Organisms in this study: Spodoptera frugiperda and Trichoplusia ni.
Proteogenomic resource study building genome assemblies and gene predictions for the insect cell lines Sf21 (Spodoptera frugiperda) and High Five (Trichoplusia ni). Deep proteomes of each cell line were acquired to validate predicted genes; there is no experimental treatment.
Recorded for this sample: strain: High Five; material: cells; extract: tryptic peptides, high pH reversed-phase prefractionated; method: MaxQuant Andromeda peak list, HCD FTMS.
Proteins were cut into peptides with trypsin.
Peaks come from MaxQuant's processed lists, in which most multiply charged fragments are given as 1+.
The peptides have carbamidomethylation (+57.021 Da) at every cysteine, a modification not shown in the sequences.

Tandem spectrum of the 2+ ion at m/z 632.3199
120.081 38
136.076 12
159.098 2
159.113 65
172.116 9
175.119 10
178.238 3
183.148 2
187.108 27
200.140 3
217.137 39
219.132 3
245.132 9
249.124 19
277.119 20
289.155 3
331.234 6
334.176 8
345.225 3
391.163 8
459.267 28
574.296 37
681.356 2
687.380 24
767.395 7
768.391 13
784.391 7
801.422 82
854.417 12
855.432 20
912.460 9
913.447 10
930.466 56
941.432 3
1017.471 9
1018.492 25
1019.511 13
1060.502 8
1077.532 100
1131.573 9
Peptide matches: {"SVFENLDNGLR": 0.99}
PTMs: none
Cleavages seen: 8 of 10
Protein: Ribosome biogenesis protein BMS1 homolog (LOC113500257, A0A7E5W8F9)
Protein positions: 725-735
Organism: Trichoplusia ni
Measured neutral mass: 1262.625 Da
Annotation:
  175.119 y1
  345.225 y3
  459.267 y4
  574.296 y5
  687.380 y6
  801.422 y7
  930.466 y8
  1077.532 y9
  187.108 b2
  334.176 b3
  784.391 y7-NH3
  912.460 y8-H2O
  913.447 y8-NH3
  1060.502 y9-NH3
  159.113 a2
  249.124 internal FE-CO
  277.119 internal FE
  391.163 internal FEN
  120.081 imm(F)